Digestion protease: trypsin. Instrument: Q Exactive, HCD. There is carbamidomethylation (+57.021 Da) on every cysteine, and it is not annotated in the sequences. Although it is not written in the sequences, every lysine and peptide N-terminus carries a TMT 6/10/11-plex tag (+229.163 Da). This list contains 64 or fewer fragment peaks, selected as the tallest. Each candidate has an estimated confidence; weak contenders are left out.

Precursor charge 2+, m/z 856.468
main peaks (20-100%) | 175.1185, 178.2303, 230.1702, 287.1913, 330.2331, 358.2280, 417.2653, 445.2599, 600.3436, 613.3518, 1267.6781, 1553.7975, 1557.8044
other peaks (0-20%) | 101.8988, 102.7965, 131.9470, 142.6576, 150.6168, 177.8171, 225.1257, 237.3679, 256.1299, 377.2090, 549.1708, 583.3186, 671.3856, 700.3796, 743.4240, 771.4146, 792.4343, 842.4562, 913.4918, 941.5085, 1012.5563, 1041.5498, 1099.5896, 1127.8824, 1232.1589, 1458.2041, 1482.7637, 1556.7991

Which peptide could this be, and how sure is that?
{"GASPASAAAQAPGASLR": "99%"}

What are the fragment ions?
{"y1": 175.1185, "cleaved tag": 230.1702, "ASP internal": 256.1299, "b1": 287.1913, "a2": 330.2331, "b2": 358.2280, "a3": 417.2653, "b3": 445.2599, "y6-NH3": 583.3186, "y6": 600.3436, "b5": 613.3518, "y7": 671.3856, "b6": 700.3796, "a7": 743.4240, "b7": 771.4146, "b8": 842.4562, "b9": 913.4918, "y10": 941.5085, "y11": 1012.5563, "b10": 1041.5498, "y12": 1099.5896, "y14": 1267.6781}

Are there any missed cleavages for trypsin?
Zero.